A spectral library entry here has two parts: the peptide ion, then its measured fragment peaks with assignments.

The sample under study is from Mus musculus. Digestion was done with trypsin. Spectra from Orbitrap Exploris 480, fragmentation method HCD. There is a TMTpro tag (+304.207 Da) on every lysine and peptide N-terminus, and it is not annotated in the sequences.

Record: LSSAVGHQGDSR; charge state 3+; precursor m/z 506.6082
120.0815 11.8, 121.6323 4.5, 136.0766 5.2, 143.0821 4.8, 146.1849 5.0,
148.1866 5.2, 155.0938 6.9, 158.0934 13.2 <y1-NH3+>, 167.0936 9.0 <int. GH-CO>, 175.1200 41.3 <y1+>,
179.5374 4.6, 191.9676 4.0, 195.0889 20.8 <int. GH>, 196.0412 4.2, 197.0163 26.4,
208.4225 4.2, 215.0273 3.9, 216.4223 4.2, 226.6123 8.2, 232.1781 5.5,
233.1820 6.6, 245.1260 7.5 <y2-NH3+>, 262.1526 100.0 <y2+>, 278.6758 6.1, 283.1059 5.9,
284.6638 6.0, 305.2167 18.4 <whole tag>, 322.2412 4.1, 323.1478 4.8 <int. GHQ>, 341.6855 9.1,
350.1644 8.5 <y6++>, 350.6904 5.6, 350.9058 8.2, 356.9325 9.0, 368.9838 8.6,
374.9431 27.5, 376.2537 5.4, 378.6757 12.6 <y7++>, 386.9075 6.5, 393.5709 4.3,
418.3010 18.6 <b1+>, 428.8571 10.7, 434.2016 16.1 <y4+>, 446.8477 4.6, 446.8671 36.2,
446.9984 7.8, 451.3233 17.6, 452.9218 6.1, 457.7570 5.1, 463.2877 4.5,
463.9339 5.0, 464.8783 8.7, 465.1571 4.7, 474.7780 10.9, 474.7963 9.2,
496.7918 12.0, 497.8340 6.7, 543.3132 5.8, 544.2505 5.9 <y5-H2O+>, 545.2343 11.1 <y5-NH3+>,
562.2610 50.3 <y5+>, 564.3348 8.5, 574.3546 21.4 <b3-H2O+>, 592.3670 36.0 <b3+>, 597.3146 8.5,
635.4080 19.7 <a4+>, 645.3951 6.2 <b4-H2O+>, 653.3433 4.4, 663.4036 52.8 <b4+>, 699.3209 11.6 <y6+>,
711.4061 5.6, 734.4797 5.7 <a5+>, 739.4042 5.0, 756.3420 41.5 <y7+>, 762.4732 14.9 <b5+>,
777.2585 4.5, 788.4122 8.4, 792.4561 5.2, 793.4708 5.0, 819.4960 21.8 <b6+>,
841.4310 7.6, 851.4450 9.4, 852.4386 19.3, 853.4380 36.3, 856.4545 22.0,
858.4573 35.5, 937.6175 5.1, 1014.4783 7.5, 1100.5149 16.1 <y11+>, 1197.3434 4.6,
1230.6688 4.4, 1320.7129 4.8, 1333.9108 4.9
Assignment confidence: high

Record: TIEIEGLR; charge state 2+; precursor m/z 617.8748
143.1187 3.6, 156.1143 1.0, 157.1093 1.6 <y1-H2O+>, 158.0933 8.0 <y1-NH3+>, 171.1140 2.6,
175.1200 30.9 <y1+>, 179.1707 1.0, 187.0726 1.5, 197.1299 1.4, 215.1158 1.0,
215.1404 2.1, 230.1718 2.3, 232.1788 1.3, 233.1818 2.6, 243.1355 3.1,
271.1784 2.5 <y2-NH3+>, 288.2051 1.9 <y2+>, 300.1573 2.2 <int. IEG>, 305.2161 1.2 <whole tag>, 328.1997 5.0 <y3-NH3+>,
340.2014 1.0, 344.1833 1.4, 345.2266 32.3 <y3+>, 378.2697 1.2 <a1+>, 390.2557 1.1,
406.2645 6.6 <b1+>, 439.2332 1.8, 457.2434 2.6 <y4-NH3+>, 474.2702 3.5 <y4+>, 491.3547 2.2 <a2+>,
514.2905 1.3, 519.3500 4.0 <b2+>, 570.3279 2.5 <y5-NH3+>, 587.3545 20.6 <y5+>, 595.8593 1.2,
596.3604 1.4, 601.3393 1.5, 608.8687 3.1 <p-H2O++>, 620.3971 1.9 <a3+>, 648.3929 24.8 <b3+>,
699.3718 1.8 <y6-NH3+>, 716.3979 4.0 <y6+>, 733.4816 1.4 <a4+>, 761.4783 8.9 <b4+>, 810.4329 1.7,
829.4819 6.0 <y7+>, 890.5215 7.4 <b5+>, 912.5186 1.0, 929.5292 1.1 <b6-H2O+>, 930.5306 2.4,
947.5439 11.0 <b6+>, 984.5422 2.1, 1002.5667 5.2, 1005.5780 3.4, 1013.5679 1.2,
1029.5790 2.1, 1030.5752 3.8, 1036.5928 1.3, 1054.5929 1.1, 1055.5840 4.8,
1056.5779 13.8, 1061.5952 2.9, 1062.5945 3.9, 1072.6053 19.0, 1073.6036 67.5,
1074.6022 100.0, 1079.6207 21.4, 1100.6012 1.9, 1101.5964 4.2, 1103.6016 5.4,
1107.6167 1.5, 1108.6139 2.2
Assignment confidence: high

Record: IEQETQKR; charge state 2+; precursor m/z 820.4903
120.0815 1.5, 138.2900 1.5, 175.1201 10.9 <y1+>, 179.1709 2.0, 230.1717 11.3,
233.1816 5.2, 233.1882 1.9, 305.2158 11.9 <whole tag>, 362.2388 9.6, 388.2905 1.8,
390.3061 7.9 <a1+>, 418.3011 9.6 <b1+>, 433.3125 6.7, 451.3236 1.8, 461.3075 19.5,
518.3295 13.7, 547.3452 6.8 <b2+>, 561.3724 6.3, 571.3224 2.9, 587.3434 16.4,
589.3676 16.4, 590.3980 2.0 <y2-NH3+>, 606.3174 2.0, 607.4252 2.7 <y2+>, 610.6511 1.5,
618.2967 1.8, 628.3029 2.8, 646.2968 1.8, 646.4141 1.6, 647.7956 1.5,
648.4049 4.1, 658.3888 2.3, 675.4048 3.5 <b3+>, 676.4009 16.5, 696.8981 1.6,
705.4273 2.1, 715.4112 6.9, 718.4567 2.3 <y3-NH3+>, 733.4218 44.7, 735.4844 1.8 <y3+>,
774.4512 3.5, 776.4605 2.3, 790.4395 2.6, 790.4778 2.3, 791.4658 1.4 <int. ETQK>,
792.4601 65.7, 798.4781 1.5, 798.9764 1.7, 799.4760 2.5, 802.4425 10.7,
803.3894 1.9, 803.4633 1.7, 804.4479 6.6 <b4+>, 811.4852 1.7 <p-H2O++>, 811.9766 17.7 <p-NH3++>,
836.5329 10.9 <y4+>, 938.5191 1.7, 965.5764 4.7 <y5+>, 1012.5461 1.4, 1013.5456 2.6,
1015.5475 2.0 <b6-H2O+>, 1076.6111 3.1 <y6-NH3+>, 1093.6353 10.1 <y6+>, 1164.6210 1.5, 1204.6625 1.7 <y7-H2O+>,
1205.6541 4.4 <y7-NH3+>, 1222.6769 15.1 <y7+>, 1309.7405 3.7, 1328.7543 2.7, 1335.7606 3.4,
1393.7935 2.6, 1408.8027 1.8, 1410.8096 13.8, 1422.8151 1.8, 1423.8176 2.8,
1424.8190 3.6, 1425.8193 3.9, 1439.8259 1.8, 1440.8335 3.7, 1448.8055 1.8,
1450.7997 2.9, 1461.8136 5.4, 1462.8083 7.0, 1464.8297 3.8, 1465.8246 9.8,
1466.8271 14.0, 1467.8295 25.7, 1477.8442 6.1, 1478.8391 19.1, 1478.9478 2.1,
1479.8391 29.4, 1482.8469 43.1, 1483.8499 68.8, 1484.8539 100.0, 1495.8384 1.4,
1505.8448 1.5, 1506.8280 1.5, 1510.8419 3.7, 1511.8490 5.7, 1512.8462 7.0
Assignment confidence: high